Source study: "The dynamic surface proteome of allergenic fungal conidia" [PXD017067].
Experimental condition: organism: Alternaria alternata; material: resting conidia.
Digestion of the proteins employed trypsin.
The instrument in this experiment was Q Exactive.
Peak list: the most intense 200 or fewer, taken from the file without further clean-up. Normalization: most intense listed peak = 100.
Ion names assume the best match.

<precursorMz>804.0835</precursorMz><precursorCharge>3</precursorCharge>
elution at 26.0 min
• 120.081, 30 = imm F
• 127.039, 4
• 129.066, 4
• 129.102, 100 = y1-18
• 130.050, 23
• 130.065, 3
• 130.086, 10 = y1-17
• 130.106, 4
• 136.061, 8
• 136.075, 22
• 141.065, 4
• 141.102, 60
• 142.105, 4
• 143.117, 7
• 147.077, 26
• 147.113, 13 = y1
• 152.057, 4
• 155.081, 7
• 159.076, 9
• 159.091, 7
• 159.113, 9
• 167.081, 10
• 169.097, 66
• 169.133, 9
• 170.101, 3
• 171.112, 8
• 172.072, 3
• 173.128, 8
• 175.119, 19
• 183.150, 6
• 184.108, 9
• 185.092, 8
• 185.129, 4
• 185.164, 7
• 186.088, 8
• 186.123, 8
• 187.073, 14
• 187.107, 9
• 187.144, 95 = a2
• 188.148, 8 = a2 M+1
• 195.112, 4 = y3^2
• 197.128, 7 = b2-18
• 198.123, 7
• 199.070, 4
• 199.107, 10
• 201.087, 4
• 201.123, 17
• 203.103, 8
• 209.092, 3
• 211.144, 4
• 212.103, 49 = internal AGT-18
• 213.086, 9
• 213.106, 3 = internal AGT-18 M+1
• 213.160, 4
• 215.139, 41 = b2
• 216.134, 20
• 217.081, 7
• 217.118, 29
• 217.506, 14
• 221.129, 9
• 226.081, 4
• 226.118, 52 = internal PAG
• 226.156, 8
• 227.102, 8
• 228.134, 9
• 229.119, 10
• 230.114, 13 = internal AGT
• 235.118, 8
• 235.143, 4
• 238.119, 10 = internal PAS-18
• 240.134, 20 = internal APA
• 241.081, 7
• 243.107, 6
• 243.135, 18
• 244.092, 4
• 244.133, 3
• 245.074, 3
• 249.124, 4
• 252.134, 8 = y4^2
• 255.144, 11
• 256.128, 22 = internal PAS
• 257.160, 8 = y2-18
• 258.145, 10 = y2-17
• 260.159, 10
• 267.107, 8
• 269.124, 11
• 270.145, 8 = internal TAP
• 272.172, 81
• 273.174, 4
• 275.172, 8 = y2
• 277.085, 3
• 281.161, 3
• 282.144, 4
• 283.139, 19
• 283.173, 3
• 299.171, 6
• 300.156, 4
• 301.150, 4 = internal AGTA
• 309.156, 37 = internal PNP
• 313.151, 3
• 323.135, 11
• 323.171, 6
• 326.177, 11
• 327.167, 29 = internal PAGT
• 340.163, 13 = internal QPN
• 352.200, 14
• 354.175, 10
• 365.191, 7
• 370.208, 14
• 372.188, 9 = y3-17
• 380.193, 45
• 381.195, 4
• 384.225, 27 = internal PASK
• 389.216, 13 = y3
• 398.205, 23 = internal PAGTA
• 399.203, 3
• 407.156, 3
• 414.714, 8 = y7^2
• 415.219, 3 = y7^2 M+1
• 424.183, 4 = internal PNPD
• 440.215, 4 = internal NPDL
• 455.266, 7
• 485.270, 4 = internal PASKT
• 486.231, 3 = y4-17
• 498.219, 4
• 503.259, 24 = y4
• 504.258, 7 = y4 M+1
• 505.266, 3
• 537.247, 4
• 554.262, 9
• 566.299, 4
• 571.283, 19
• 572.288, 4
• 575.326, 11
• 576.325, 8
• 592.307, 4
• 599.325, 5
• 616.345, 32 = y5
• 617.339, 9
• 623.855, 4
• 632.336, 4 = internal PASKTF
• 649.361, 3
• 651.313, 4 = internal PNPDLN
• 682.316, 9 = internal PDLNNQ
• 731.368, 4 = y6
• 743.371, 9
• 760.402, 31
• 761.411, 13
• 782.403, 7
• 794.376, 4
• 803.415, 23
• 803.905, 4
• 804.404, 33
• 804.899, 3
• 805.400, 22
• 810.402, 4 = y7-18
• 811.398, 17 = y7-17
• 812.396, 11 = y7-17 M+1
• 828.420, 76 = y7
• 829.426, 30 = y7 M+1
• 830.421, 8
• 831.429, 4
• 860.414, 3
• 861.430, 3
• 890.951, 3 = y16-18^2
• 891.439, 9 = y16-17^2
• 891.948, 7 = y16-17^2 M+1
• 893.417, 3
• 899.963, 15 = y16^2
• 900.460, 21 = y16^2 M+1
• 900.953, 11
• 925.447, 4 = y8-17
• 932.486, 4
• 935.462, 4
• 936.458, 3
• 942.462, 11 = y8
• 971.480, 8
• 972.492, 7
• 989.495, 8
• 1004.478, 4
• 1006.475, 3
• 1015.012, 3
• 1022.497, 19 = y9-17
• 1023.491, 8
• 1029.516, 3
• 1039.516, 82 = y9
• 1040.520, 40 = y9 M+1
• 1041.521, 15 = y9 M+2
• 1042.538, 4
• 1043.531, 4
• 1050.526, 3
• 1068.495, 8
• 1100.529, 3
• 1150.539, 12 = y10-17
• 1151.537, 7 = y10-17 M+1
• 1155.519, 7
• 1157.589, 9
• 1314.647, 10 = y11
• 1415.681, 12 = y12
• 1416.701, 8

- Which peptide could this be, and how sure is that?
  TLPAGTAPASKTFQPNPDLNNQK
Match probability: 99%

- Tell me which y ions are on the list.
  y1, y2, y3, y4, y5, y6, y7, y8, y9, y11, y12 and y16.

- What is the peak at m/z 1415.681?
  m/z 1415.681 = y12; the last 12 residues (TFQPNPDLNNQK), charge 1+.